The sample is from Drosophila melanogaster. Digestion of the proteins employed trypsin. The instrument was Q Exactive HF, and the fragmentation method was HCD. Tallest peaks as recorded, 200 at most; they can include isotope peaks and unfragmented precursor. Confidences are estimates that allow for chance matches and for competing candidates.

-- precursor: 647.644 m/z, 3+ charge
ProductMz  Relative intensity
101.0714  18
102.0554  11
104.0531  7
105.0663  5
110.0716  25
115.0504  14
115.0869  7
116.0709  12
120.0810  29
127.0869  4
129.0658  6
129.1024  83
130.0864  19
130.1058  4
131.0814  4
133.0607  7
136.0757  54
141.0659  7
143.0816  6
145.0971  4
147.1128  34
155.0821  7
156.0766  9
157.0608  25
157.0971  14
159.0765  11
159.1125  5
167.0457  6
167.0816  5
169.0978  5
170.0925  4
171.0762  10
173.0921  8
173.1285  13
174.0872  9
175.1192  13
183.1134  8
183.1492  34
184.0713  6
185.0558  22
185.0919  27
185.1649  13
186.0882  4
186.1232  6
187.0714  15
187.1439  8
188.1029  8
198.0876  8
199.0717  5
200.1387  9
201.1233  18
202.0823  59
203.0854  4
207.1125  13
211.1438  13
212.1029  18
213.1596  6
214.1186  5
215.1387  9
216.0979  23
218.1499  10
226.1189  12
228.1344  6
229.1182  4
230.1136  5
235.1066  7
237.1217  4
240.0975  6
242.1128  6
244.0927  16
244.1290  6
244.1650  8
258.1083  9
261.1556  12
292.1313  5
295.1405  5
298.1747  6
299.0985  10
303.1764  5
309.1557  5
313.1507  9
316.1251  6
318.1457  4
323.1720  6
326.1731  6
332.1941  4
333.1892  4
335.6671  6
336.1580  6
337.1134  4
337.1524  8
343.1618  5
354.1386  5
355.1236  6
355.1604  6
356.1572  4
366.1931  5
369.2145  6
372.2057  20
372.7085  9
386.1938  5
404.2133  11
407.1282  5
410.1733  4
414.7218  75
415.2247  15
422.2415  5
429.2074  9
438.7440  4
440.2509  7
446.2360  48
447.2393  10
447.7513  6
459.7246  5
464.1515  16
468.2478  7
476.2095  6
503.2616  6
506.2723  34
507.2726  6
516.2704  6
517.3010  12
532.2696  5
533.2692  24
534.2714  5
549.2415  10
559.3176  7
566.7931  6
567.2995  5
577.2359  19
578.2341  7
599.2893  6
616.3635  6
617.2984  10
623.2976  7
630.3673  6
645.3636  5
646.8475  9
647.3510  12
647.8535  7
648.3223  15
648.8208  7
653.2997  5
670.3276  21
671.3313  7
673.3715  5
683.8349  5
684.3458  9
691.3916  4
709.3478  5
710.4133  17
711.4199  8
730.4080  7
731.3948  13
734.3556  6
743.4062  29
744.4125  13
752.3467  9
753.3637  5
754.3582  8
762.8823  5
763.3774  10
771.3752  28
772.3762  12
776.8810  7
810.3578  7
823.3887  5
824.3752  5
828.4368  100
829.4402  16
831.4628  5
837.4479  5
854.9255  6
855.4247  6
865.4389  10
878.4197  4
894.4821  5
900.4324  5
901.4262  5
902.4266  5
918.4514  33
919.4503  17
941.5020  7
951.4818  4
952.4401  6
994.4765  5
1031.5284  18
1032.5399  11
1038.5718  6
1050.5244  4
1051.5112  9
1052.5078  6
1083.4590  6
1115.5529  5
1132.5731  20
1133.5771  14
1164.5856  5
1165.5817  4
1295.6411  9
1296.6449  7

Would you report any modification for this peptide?
No modifications to list.

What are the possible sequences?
{"SNNTGTAYTLFTHSNANK": "high, 99%"}

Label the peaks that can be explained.
110.0716 [Imm-H], 120.0810 [Imm-F], 129.1024 [y1-H2O], 130.0864 [y1-NH3], 130.1058 [y1-H2O 13C], 131.0814 [y2²⁺], 136.0757 [Imm-Y], 147.1128 [y1], 174.0872 [a2], 184.0713 [b2-H2O], 185.0558 [b2-NH3], 202.0823 [b2], 203.0854 [b2 13C], 212.1029 [int(GTA-H2O)], 230.1136 [int(GTA)], 244.1290 [y2-NH3], 261.1556 [y2], 299.0985 [b3-NH3], 316.1251 [b3], 318.1457 [int(TAY-H2O)], 332.1941 [y3], 335.6671 [y6²⁺], 336.1580 [int(TAY)], 386.1938 [y7²⁺], 429.2074 [y4-NH3], 446.2360 [y4], 447.2393 [y4 13C], 459.7246 [y8²⁺], 516.2704 [y9²⁺], 533.2692 [y5], 534.2714 [y5 13C], 566.7931 [y10²⁺], 567.2995 [y10²⁺ 13C], 653.2997 [y6-NH3], 670.3276 [y6], 671.3313 [y6 13C], 683.8349 [y12²⁺], 753.3637 [y7-H2O], 762.8823 [y14²⁺], 771.3752 [y7], 772.3762 [y7 13C], 900.4324 [y8-H2O], 918.4514 [y8], 919.4503 [y8 13C], 1031.5284 [y9], 1032.5399 [y9 13C], 1115.5529 [y10-NH3], 1132.5731 [y10], 1133.5771 [y10 13C], 1295.6411 [y11], 1296.6449 [y11 13C]

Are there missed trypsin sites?
There are none.

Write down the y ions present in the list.
y1, y2, y3, y4, y5, y6, y7, y8, y9, y10, y11, y12 and y14.